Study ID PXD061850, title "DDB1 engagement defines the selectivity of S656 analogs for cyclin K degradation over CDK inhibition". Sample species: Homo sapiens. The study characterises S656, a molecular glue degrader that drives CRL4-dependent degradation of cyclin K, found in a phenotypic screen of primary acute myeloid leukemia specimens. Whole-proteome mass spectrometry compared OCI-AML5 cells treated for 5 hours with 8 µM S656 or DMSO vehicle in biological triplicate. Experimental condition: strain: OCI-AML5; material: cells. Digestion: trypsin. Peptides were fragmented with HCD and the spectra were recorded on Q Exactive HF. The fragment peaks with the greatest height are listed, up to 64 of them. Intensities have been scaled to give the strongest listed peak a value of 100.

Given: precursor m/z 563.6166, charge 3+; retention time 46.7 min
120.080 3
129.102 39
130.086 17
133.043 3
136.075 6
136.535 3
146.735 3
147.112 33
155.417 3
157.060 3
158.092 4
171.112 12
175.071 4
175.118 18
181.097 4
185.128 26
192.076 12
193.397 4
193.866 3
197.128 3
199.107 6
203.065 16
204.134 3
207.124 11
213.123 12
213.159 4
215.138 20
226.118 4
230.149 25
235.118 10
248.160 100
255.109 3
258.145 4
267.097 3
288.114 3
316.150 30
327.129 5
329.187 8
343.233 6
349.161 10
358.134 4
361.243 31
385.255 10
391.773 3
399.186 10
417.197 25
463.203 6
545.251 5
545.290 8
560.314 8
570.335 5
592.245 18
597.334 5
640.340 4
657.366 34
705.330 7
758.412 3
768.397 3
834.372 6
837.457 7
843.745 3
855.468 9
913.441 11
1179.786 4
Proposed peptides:
1. [Delta:H(2)C(2)]-AHNNELEPTPGNTLR - good
Calculated monoisotopic mass: 1687.8278 Da | Matched intensity: 24% | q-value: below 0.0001 | Organism: Homo sapiens
Fragment matches: {"158.092": "y1-17", "175.118": "y1", "207.124": "a2", "235.118": "b2", "288.114": "b5-17(2+)", "329.187": "y6(2+)", "349.161": "b3", "358.134": "int NNE", "463.203": "b4", "560.314": "y5", "592.245": "b5", "640.340": "y6-17", "657.366": "y6", "705.330": "b6", "758.412": "y7", "834.372": "b7", "837.457": "y8-18", "855.468": "y8"}